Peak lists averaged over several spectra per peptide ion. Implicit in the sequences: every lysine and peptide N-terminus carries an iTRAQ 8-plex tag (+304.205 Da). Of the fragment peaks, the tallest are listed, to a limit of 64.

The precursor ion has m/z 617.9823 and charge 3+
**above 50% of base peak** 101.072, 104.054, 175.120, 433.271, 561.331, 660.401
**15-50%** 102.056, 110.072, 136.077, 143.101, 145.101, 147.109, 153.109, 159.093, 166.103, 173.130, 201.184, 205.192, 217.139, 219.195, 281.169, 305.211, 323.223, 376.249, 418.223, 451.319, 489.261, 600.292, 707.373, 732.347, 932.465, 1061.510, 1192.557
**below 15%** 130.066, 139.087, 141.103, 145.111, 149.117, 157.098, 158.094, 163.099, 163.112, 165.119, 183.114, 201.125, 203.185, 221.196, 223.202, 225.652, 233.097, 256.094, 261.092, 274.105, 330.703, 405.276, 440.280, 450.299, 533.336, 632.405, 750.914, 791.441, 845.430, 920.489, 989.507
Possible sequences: {"QQVMESLDQAGWR": 0.99}
Mods: only the fixed ones
Calculated monoisotopic mass: 1850.9252 Da
Bond coverage: 10 of 12
Peak assignments:
101.072 → imm(Q)
102.056 → imm(E)
104.054 → imm(M)
158.094 → y1-NH3
159.093 → imm(W)
173.130 → internal SL-CO
175.120 → y1
183.114 → internal SL-H2O
201.125 → internal SL
233.097 → internal ME-CO
261.092 → internal ME
305.211 → tag ion
405.276 → a1
418.223 → y3
433.271 → b1
489.261 → y4
533.336 → a2
561.331 → b2
600.292 → y5-NH3
632.405 → a3
660.401 → b3
732.347 → y6
791.441 → b4
845.430 → y7
920.489 → b5
932.465 → y8
989.507 → b6-H2O
1061.510 → y9
1192.557 → y10

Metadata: The origin of the sample is Escherichia coli. Fragmentation: HCD.